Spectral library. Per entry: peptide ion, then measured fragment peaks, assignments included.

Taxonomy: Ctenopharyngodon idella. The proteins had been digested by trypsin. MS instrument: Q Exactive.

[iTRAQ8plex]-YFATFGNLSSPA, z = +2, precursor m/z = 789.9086
110.071=4 131.090=3 136.076=2[imm(Y)] 141.102=2 143.100=9 145.109=11
157.097=4[internal SP-CO] 161.110=3 162.094=3 166.101=10 174.131=3 175.119=2
185.092=9[internal SP] 187.107=100[y2] 187.143=2 201.183=11 219.193=4 259.092=9
261.098=11 274.139=13[y3] 305.211=8[intact tag] 325.150=3 444.747=2 451.314=2
468.273=28[b1] 587.351=4[a2] 615.345=15[b2] 686.377=15[b3] 769.416=11[b4-H2O] 787.418=13[b4]
934.493=4[b5] 991.513=8[b6] 1105.547=13[b7]
Reliability: 99%

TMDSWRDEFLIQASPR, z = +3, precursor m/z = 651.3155
101.071=23[imm(Q)] 104.053=18[imm(M)] 110.072=19 112.087=10[imm(R-NH3)] 136.075=21 143.101=11
147.107=11 157.097=100 159.091=21[imm(W)] 166.101=16 174.131=13 175.119=31[y1]
199.180=8 201.182=18 205.100=55[a2] 219.193=14 233.095=9[b2] 242.149=8[internal IQ]
255.145=51[y2-NH3] 259.092=24 261.099=21 270.648=9[y5-H2O++] 272.172=21[y2] 305.210=13
342.177=9[y3-NH3] 359.204=16[y3] 430.240=40[y4] 451.314=32 540.289=8[y5-H2O] 541.276=18[y5-NH3]
550.386=10 558.299=73[y5] 671.382=42[y6] 784.461=9[y7] 802.910=18[y13++] 860.425=32[y14++]
1021.397=24[b8] 1168.470=20[b9] 1253.558=14[a10] 1281.560=13[b10]
Reliability: 99%

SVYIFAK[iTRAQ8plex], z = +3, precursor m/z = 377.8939
103.054=7 129.102=4 130.065=4 130.086=5 136.075=100[imm(Y)] 139.086=4
141.093=4 143.101=9 145.109=6 147.109=5 149.116=3 153.108=23
159.093=9 159.112=84[a2] 171.112=5 175.119=9 181.097=4 187.107=22[b2]
191.117=8 199.107=5 201.182=21 203.183=11 205.190=8 215.121=3
219.192=13 221.194=6 223.200=5 233.163=5 249.159=32[internal YI-CO] 255.146=4
261.160=4 272.171=33 277.153=7[internal YI] 305.151=4 305.207=6[intact tag] 350.169=18[b3]
418.291=12 451.313=39[y1] 522.350=14[y2] 669.418=7[y3]
Reliability: 98%

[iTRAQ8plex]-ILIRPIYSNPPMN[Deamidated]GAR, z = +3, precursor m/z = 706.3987
112.087=9[imm(R-NH3)] 136.075=12[imm(Y)] 143.101=9 158.092=10[y1-NH3] 175.118=30[y1] 183.149=9
201.181=12 219.192=5 227.175=5[internal LI] 261.100=20 268.140=4 286.151=5[y3-NH3]
303.177=100[y3] 372.182=4[y7++] 400.193=4[y4-H2O] 400.783=5[b4++] 401.179=5[y4-NH3] 418.204=23[y4]
418.292=26[b1] 441.178=15[internal PPMN[Deamidated]] 531.375=12[b2] 630.898=4[b8++] 646.294=11[y6] 673.919=4
687.923=19[b9++] 743.348=14[y7] 783.531=9[b4-NH3] 850.456=9[y15++] 850.943=13 857.391=4[y8]
906.993=19 907.495=26 986.540=4 987.036=9 1107.476=4[y10] 1317.604=9[y12]
1318.606=10[y12 iso1] 1374.829=9[b9] 1397.722=4 1510.784=5
Reliability: 99%